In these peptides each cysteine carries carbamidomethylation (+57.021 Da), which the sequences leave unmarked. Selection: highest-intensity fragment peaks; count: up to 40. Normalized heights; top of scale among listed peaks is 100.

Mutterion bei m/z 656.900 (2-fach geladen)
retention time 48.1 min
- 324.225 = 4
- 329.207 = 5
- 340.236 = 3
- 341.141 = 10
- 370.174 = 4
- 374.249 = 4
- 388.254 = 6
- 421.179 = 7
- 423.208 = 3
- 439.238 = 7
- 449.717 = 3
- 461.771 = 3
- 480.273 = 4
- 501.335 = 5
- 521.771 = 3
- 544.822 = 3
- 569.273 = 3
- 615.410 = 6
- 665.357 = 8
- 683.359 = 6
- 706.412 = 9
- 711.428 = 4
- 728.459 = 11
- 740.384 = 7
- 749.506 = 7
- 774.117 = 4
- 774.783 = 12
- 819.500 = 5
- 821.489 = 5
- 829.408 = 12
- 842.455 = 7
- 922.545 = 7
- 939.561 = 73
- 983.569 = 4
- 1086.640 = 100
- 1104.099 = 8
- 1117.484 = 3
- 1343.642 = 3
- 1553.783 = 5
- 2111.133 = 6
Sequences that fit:
- IIFPNNLLLQK 99%
Chemical formula: C63H105N15O15 | Calculated mass: 1311.7915 Da | Share of listed intensity explained: 55% | Cleavages seen: 5 of 10 | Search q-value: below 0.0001
Fragment ions: 388.254 (y3); 501.335 (y4); 728.459 (y6); 939.561 (y8); 1086.640 (y9); 374.249 (b3); 711.428 (y6-NH3); 922.545 (y8-NH3); 461.771 (y8-NH3++)

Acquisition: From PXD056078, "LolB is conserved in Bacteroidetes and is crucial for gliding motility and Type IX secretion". Organism: Flavobacterium johnsoniae. Enzyme: trypsin. MS/MS acquired on timsTOF Pro.